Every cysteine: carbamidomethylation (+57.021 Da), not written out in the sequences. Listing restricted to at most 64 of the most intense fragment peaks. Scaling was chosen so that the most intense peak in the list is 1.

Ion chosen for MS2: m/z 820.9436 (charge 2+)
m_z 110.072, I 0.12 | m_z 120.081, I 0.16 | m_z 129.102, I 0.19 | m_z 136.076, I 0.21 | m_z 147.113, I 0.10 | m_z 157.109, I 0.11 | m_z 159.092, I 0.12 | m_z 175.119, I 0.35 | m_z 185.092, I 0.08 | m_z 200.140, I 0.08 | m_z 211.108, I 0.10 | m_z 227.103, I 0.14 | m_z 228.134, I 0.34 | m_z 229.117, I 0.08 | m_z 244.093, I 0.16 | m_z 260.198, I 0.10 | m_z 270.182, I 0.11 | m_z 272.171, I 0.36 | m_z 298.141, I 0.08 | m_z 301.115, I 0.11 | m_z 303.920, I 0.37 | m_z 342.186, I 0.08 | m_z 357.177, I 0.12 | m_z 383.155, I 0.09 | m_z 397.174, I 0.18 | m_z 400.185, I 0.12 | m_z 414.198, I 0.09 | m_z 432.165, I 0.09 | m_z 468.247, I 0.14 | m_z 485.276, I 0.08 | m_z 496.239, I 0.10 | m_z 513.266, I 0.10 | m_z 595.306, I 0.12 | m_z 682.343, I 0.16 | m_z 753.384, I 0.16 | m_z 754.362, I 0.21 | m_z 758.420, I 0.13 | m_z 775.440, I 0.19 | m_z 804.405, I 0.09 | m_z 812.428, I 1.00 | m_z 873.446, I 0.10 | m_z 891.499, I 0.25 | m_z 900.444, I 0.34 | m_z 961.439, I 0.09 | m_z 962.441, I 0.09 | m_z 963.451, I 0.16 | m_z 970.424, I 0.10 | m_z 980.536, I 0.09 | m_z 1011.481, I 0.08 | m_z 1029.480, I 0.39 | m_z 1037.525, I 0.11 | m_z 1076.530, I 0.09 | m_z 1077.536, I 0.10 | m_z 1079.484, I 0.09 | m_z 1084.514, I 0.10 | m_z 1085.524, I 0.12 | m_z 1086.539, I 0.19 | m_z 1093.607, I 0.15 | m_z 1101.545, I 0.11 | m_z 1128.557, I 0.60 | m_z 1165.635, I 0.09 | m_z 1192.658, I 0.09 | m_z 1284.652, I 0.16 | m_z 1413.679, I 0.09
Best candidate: RGQPWEIILVCNR 0.90
Theoretical neutral mass: 1639.8617 Da
Precursor mass error: +6.7 ppm
Matched intensity: 21%
Neutral mass: 1639.873 Da
Order not shown by the fragments: R1-Q3, P4-E6, V10-N12
Labelled peaks: 812.428 parent-NH3^2 | 175.119 y1 | 754.362 b6 | 1093.607 b9 | 159.092 Imm-W | 157.109 y1-H2O | 432.165 y3-NH3 | 980.536 b8 | 342.186 b3
Looks chimeric with: LNEGVVEFASYGDLK, charge 2, m/z 820.91; its peaks: 147.113 y1 | 228.134 b2 | 260.198 y2 | 357.177 b3 | 414.198 b4 | 513.266 b5 | 595.306 y5 | 682.343 y6 | 900.444 y8 | 1029.480 y9 | 1128.557 y10 | 1284.652 y12 | 1413.679 y13

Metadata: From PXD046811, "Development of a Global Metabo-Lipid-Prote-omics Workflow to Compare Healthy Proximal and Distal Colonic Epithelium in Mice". The specimen is from Mus musculus. The sample: genotype: wild type; health: healthy. Cleaved with trypsin. Acquisition details: instrument Q Exactive HF-X, fragmentation HCD.